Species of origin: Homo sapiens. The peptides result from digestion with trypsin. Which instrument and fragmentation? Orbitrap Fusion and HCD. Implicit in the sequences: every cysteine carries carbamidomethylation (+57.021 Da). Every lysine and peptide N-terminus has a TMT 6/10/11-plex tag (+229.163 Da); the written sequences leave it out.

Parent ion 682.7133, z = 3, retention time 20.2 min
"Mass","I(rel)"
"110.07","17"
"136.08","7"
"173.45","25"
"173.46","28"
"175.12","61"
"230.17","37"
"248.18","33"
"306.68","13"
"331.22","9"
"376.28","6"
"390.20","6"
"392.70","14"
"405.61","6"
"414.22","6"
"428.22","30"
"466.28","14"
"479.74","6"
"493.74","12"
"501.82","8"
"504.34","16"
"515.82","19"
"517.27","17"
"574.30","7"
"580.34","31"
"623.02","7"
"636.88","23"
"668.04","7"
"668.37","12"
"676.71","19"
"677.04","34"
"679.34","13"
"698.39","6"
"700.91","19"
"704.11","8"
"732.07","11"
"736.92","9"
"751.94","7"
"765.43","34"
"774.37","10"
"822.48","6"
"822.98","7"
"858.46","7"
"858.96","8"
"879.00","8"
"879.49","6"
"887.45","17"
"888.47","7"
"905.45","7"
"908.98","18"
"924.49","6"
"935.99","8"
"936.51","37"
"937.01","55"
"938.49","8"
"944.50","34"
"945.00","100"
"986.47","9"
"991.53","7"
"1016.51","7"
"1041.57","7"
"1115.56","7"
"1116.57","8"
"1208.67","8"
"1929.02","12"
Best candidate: TNEKVELQELNDR
Assignment confidence: 99%
Elemental formula: C81[13C]8H150N22[15N]2O30
Monoisotopic mass: 2045.1159 Da
Intensity explained: 47%
Backbone bonds with an ion: 10 of 12
Assigned peaks: 175.12 y1, 230.17 whole tag, 331.22 b1, 466.28 b4^2+, 515.82 b5^2+, 517.27 y4, 574.30 b3, 580.34 b6^2+, 636.88 b7^2+, 676.71 precursor-18^3+, 677.04 precursor-17^3+, 700.91 b8^2+, 736.92 y10^2+, 765.43 b9^2+, 774.37 y6, 858.46 y12^2+, 858.96 y12^2+ iso1, 879.00 b11^2+, 887.45 y7, 936.51 b12^2+, 937.01 b12^2+ iso1, 1016.51 y8, 1115.56 y9, 1116.57 y9 iso1